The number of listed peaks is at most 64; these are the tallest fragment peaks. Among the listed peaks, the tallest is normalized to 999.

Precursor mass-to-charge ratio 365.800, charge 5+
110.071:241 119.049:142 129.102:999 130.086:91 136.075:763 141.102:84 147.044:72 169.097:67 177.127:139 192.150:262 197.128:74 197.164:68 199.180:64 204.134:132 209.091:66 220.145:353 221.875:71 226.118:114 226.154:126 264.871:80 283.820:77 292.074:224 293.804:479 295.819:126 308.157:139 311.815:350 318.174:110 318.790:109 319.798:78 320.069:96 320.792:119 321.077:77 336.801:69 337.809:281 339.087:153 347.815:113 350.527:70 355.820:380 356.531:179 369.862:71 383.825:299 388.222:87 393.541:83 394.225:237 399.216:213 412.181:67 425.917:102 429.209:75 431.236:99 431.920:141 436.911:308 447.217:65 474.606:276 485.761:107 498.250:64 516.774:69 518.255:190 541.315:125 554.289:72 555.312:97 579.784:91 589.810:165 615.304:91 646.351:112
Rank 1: TPKIQVYSRHPAENGK
Confidence in the match: high, 90%
Elemental formula: C80H129N25O24 | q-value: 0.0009 | Taxon: Homo sapiens | Observed mass: 1823.964 Da | Order taken from the database: T1-V6, S8-H10, G15-K16
Ion assignments:
* 110.071 = imm(H)
* 129.102 = y1-H2O
* 130.086 = y1-NH3
* 136.075 = imm(Y)
* 204.134 = y2
* 308.157 = y6²⁺
* 318.174 = y3
* 429.209 = y4-H2O
* 447.217 = y4
* 498.250 = y9²⁺
* 518.255 = y5
* 579.784 = y10²⁺
* 615.304 = y6

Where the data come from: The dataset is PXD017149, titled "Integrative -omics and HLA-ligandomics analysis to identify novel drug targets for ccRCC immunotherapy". Origin (species): Homo sapiens. Sample conditions: material: tumor tissue; clinical group: clear cell renal cell carcinoma; extract: HLA class II peptides (Tü39 and L243 immunoprecipitation). Note that the peptides were measured with no protease digestion. Spectra were acquired by HCD fragmentation; the instrument was LTQ Orbitrap.